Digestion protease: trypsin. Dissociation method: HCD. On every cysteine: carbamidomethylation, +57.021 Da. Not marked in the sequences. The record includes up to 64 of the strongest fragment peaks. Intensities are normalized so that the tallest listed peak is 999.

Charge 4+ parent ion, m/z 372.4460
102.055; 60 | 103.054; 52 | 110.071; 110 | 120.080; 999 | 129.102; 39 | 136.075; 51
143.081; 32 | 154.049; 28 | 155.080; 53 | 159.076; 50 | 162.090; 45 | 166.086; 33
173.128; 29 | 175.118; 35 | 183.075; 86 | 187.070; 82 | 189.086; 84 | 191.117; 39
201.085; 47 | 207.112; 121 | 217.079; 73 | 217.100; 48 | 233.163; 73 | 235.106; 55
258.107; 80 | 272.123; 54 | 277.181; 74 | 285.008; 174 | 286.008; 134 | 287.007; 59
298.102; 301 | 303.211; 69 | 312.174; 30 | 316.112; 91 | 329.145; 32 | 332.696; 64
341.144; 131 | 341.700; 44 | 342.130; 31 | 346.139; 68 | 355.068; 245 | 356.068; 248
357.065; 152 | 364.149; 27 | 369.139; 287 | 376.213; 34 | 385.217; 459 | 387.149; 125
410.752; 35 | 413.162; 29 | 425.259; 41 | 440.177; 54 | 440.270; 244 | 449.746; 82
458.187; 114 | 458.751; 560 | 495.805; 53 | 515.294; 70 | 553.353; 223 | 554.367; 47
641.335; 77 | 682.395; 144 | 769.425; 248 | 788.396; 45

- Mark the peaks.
  a1 = 102.055, imm H = 110.071, imm F = 120.080, y1-H2O = 129.102, int(AA) = 143.081, int(AD-CO) = 159.076, b2-H2O = 183.075, int(AD) = 187.070, int(SE-CO) = 189.086, b2 = 201.085, int(FS-CO) = 207.112, int(SE) = 217.079, int(FS) = 235.106, int(ADA) = 258.107, y4²⁺ = 277.181, b3-H2O = 298.102, y2 = 303.211, b3 = 316.112, int(ADAA) = 329.145, y5-H2O²⁺ = 332.696, y5²⁺ = 341.700, int(FSE-H2O) = 346.139, int(FSE) = 364.149, b4-H2O = 369.139, y6-H2O²⁺ = 376.213, y6²⁺ = 385.217, b4 = 387.149, b5-H2O = 440.177, y3 = 440.270, y7-H2O²⁺ = 449.746, b5 = 458.187, y7²⁺ = 458.751, y8²⁺ = 515.294, y4 = 553.353, y5 = 682.395, y6 = 769.425

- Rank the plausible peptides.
  EADAALFSELHRK
Confidence: 99%
Next best: nothing close

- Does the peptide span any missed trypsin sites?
  Yes, 1: after R12.

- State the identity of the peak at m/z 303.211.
  m/z 303.211 is assigned as y2, that is, the last 2 residues (RK), charge 1+.

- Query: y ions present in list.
  y2, y3, y4, y5, y6, y7 and y8.

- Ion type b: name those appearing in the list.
  b2, b3, b4 and b5.